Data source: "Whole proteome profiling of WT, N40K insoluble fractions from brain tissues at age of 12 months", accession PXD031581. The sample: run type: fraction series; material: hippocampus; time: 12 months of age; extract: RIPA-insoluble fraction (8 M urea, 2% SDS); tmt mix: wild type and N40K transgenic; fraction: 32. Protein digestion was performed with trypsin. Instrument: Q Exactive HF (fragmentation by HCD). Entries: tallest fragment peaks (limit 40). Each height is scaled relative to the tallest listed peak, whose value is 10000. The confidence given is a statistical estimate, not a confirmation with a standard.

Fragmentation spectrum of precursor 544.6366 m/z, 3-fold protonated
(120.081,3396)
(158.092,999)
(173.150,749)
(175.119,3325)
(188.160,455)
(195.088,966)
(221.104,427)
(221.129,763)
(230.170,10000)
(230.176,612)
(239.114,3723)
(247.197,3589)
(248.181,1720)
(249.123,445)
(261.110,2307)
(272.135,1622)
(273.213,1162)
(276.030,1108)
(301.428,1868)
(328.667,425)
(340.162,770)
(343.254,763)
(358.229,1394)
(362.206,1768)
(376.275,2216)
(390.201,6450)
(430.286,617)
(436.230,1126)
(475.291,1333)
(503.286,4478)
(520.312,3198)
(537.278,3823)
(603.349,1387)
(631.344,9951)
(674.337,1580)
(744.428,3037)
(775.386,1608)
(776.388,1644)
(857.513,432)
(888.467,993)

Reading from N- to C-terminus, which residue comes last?
Arginine, written R.

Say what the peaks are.
120.081 is imm(F) | 158.092 is y1-NH3 | 175.119 is y1 | 221.104 is internal TH-H2O | 221.129 is internal TF-CO | 230.170 is tag ion | 239.114 is internal TH | 249.123 is internal TF | 272.135 is y2-NH3 | 328.667 is y5-H2O++ | 340.162 is internal THT | 362.206 is a1 | 390.201 is b1 | 436.230 is y3 | 475.291 is a2 | 503.286 is b2 | 537.278 is y4 | 603.349 is a3 | 631.344 is b3 | 674.337 is y5 | 744.428 is b4 | 775.386 is y6 | 857.513 is b5 | 888.467 is y7

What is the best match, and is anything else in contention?
(tmt)-C(cam)LQLLTHTFNR (firm, 99%)

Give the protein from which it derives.
Kinesin-like protein KIF1B (Kif1b, Q60575), residues 1585 to 1595.

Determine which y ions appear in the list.
y1, y3, y4, y5, y6 and y7.